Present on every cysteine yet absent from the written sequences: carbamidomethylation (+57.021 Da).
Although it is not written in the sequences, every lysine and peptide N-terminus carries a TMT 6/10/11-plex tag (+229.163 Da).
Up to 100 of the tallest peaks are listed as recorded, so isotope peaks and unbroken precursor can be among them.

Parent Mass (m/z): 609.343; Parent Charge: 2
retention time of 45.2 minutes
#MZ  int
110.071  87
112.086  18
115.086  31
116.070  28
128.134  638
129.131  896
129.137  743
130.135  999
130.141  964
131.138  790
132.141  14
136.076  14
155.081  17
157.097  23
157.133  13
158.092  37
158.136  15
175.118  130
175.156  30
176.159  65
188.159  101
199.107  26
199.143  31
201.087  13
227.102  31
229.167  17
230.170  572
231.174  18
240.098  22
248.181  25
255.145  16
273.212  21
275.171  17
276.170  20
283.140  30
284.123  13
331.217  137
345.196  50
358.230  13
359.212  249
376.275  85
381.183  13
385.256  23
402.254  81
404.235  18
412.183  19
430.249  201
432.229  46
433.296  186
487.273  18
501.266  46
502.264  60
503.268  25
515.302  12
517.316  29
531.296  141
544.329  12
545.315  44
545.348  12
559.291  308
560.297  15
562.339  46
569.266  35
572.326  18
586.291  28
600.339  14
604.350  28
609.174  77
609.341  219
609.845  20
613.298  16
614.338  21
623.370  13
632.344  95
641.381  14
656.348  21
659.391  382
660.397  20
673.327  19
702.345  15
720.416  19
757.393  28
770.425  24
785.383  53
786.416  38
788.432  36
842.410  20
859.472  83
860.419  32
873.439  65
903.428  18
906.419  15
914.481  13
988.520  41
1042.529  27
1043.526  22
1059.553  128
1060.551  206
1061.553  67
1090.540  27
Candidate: EAEPEGK (high)
Chemical formula: C47[13C]8H90N10[15N]2O18 | Monoisotopic mass: 1216.6705 Da | Share of listed intensity explained: 78% | Protein: MICAL-like protein 1 (MICALL1, Q8N3F8) | Position in protein: 828-834 | Taxon: Homo sapiens | Measured neutral mass: 1216.671 Da
Ion assignments:
| m/z | ion |
|---|---|
| 128.134 | tag reporter |
| 129.131 | tag reporter |
| 129.137 | tag reporter |
| 130.135 | tag reporter |
| 130.141 | tag reporter |
| 131.138 | tag reporter |
| 132.141 | tag reporter+i |
| 199.107 | int EP-CO |
| 201.087 | int AE |
| 227.102 | int EP |
| 230.170 | cleaved tag |
| 231.174 | cleaved tag+i |
| 284.123 | int PEG |
| 331.217 | a1 |
| 359.212 | b1 |
| 376.275 | y1 |
| 402.254 | a2 |
| 430.249 | b2 |
| 433.296 | y2 |
| 531.296 | a3 |
| 544.329 | y3-H2O |
| 545.315 | y3-NH3 |
| 559.291 | b3 |
| 560.297 | b3+i |
| 562.339 | y3 |
| 600.339 | p-H2O²⁺ |
| 609.341 | p²⁺ |
| 609.845 | p²⁺+i |
| 641.381 | y4-H2O |
| 656.348 | b4 |
| 659.391 | y4 |
| 660.397 | y4+i |
| 757.393 | a5 |
| 770.425 | y5-H2O |
| 785.383 | b5 |
| 788.432 | y5 |
| 842.410 | b6 |
| 859.472 | y6 |

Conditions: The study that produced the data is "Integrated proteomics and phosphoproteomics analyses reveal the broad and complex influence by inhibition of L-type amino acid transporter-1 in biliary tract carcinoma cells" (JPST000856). Species: Homo sapiens. Sample details: strain: KKU-100; material: biliary tract cancer cells; extract: whole proteome. Proteolytic enzyme: trypsin. Data were collected on Q Exactive.